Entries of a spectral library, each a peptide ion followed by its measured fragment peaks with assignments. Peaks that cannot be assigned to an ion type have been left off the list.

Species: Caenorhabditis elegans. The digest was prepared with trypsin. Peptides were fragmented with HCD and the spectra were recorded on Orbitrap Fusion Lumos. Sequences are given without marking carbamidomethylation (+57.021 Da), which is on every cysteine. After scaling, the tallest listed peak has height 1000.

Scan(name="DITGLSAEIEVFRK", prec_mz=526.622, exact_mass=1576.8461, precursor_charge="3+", mz=[120.081,129.102,130.087,147.113,159.077,187.144,197.128,201.124,215.140,229.119,243.134,254.150,272.161,288.121,450.286,496.291,539.802,549.353,596.345,624.856,675.378,678.398,791.479,920.527,991.563,1078.596], abundance=[88,47,24,30,51,34,67,1000,82,114,48,79,54,38,37,60,162,107,48,172,327,190,200,210,176,241], annotation=["immonium F","y1-18","y1-17","y1","int. TG","int. IT-28","int. IT-18","a2","int. IT","b2","int. EI","int. ITG-18","int. ITG","int. SAE","y3","y8^2","y9^2","y4","y10^2","y11^2","y12^2","y5","y6","y7","y8","y9"])
Match confidence: 0.99

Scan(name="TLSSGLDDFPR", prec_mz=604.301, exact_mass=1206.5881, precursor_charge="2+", mz=[120.081,158.093,175.119,187.145,201.124,215.140,272.174,419.240,649.302,674.329,819.406,906.444,975.445,993.469], abundance=[139,69,208,1000,112,370,113,274,187,231,217,183,104,820], annotation=["immonium F","y1-17","y1","a2","int. LS","b2","y2","y3","y5","b7","y7","y8","y9-18","y9"])
Match confidence: 0.99